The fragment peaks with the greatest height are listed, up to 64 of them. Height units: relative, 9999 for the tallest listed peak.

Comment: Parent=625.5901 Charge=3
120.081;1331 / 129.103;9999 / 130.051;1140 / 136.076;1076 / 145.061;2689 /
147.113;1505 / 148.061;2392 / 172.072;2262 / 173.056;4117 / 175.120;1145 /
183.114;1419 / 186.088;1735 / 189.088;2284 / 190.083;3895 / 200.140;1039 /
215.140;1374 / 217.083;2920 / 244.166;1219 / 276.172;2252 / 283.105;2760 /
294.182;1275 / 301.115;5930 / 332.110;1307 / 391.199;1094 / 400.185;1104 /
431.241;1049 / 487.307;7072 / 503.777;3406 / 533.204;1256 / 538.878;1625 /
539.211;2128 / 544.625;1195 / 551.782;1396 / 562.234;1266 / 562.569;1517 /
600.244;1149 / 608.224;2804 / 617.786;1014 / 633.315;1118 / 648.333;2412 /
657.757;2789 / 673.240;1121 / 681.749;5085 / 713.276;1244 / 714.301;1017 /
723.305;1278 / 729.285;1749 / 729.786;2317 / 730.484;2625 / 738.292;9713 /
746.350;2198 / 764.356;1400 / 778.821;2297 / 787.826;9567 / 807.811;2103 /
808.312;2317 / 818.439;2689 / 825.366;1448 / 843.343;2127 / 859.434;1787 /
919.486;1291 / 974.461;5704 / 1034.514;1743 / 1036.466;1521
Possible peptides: {"DGQVINETSQHHDDLE + a calcium ion in place of two protons (+37.947 Da) (site open)": 0.40}
Ion assignments: y1-H2O at 130.051, a2 at 145.061, y1 at 148.061, b2 at 173.056, b3-H2O at 283.105, b3 at 301.115, b4 at 400.185, y11-NH3^2+ at 673.240, y11^2+ at 681.749, y12-H2O^2+ at 729.285, y12-H2O^2+ M+1 at 729.786, y12^2+ at 738.292, y13-H2O^2+ at 778.821, y13^2+ at 787.826, b14^2+ at 807.811, b14^2+ M+1 at 808.312, y14-NH3^2+ at 843.343

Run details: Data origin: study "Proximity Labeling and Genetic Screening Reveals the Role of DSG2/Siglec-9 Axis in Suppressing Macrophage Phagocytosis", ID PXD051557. Species: Homo sapiens. Sample details: strain: A375 melanoma cell line; material: cells; extract: streptavidin enrichment of biotinylated proteins. The digest was prepared with trypsin. Fragment spectra were generated by HCD and measured on Q Exactive.